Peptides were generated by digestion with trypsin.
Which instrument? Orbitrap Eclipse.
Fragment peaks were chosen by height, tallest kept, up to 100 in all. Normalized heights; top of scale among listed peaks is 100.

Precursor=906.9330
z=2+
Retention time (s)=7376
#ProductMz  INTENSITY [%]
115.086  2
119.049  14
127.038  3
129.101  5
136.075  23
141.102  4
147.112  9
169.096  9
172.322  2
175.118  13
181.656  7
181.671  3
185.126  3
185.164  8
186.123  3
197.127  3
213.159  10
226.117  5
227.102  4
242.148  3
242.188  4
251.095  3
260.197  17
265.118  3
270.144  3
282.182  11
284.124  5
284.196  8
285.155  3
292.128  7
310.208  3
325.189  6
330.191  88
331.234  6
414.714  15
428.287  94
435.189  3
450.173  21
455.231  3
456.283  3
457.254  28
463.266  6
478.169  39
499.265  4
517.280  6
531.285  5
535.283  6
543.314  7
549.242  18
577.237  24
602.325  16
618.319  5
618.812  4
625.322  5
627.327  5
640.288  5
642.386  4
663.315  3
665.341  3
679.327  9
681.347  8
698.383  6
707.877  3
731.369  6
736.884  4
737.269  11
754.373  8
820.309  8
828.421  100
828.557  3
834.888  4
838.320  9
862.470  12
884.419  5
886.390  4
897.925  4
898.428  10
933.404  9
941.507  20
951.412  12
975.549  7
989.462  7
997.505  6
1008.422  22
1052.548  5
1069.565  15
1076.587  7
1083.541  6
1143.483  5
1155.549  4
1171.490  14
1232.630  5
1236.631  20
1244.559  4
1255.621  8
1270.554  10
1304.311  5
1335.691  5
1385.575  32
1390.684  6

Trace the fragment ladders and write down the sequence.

Precursor m/z = 906.9330, charge = 2+, neutral mass = 1811.851 Da.

In the y series, reading runs from the C-terminus and begins at water plus a proton (19.018):
y1 147.112: +128.094 = K
y2 260.197: +113.085 = L/I
y3 331.234: +71.037 = A
y4 428.287: +97.053 = P
y5 543.314: +115.027 = D
y6 642.386: +99.072 = V
y8 862.470: +220.084 = a gap that fits G + Y (order open)
y9 975.549: +113.079 = L/I
y10 1076.587: +101.038 = T
y11 1236.631: +160.044 = C(+57.02)
y12 1335.691: +99.060 = V
Spacing between the final y ion and MH+: 477.17 = a stretch that the mass alone does not identify

Reading from the N-terminal end, the b series starts at a proton (1.007):
b(n) 478.169: +477.162 = a stretch that the mass alone does not identify
b(n) 577.237: +99.068 = V
b(n) 737.269: +160.032 = C(+57.02)
b(n) 838.320: +101.051 = T
b(n) 951.412: +113.092 = L/I
b(n) 1008.422: +57.010 = G
b(n) 1171.490: +163.068 = Y
b(n) 1270.554: +99.064 = V
b(n) 1385.575: +115.021 = D

Together the steps give [gap 477.162]VC(+57.02)TLGYVDPALK, with each open stretch written as its mass. Mass does not tell L from I, so L stands for either.

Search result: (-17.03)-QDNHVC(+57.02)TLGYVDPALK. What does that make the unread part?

- (-17.03)-QDNH: calculated 477.161, observed 477.162
The whole peptide comes to 1811.851 Da, against 1811.851 measured.

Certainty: firm
Peaks accounted for: y1-H2O = 129.101; imm(Y) = 136.075; y1 = 147.112; y2-H2O = 242.188; y2 = 260.197; int(PAL) = 282.182; int(DPA) = 284.124; y3 = 331.234; y4 = 428.287; int(GYVD) = 435.189; a4 = 450.173; b4 = 478.169; y5 = 543.314; a5 = 549.242; b5 = 577.237; y11^2 = 618.812; y6 = 642.386; y13^2 = 736.884; b6 = 737.269; b7-H2O = 820.309; b7 = 838.320; y8 = 862.470; precursor-H2O^2 = 897.925; precursor-NH3^2 = 898.428; b8-H2O = 933.404; b8 = 951.412; y9 = 975.549; b9 = 1008.422; y10 = 1076.587; a10 = 1143.483; b10 = 1171.490; y11 = 1236.631; b11 = 1270.554; y12 = 1335.691; b12 = 1385.575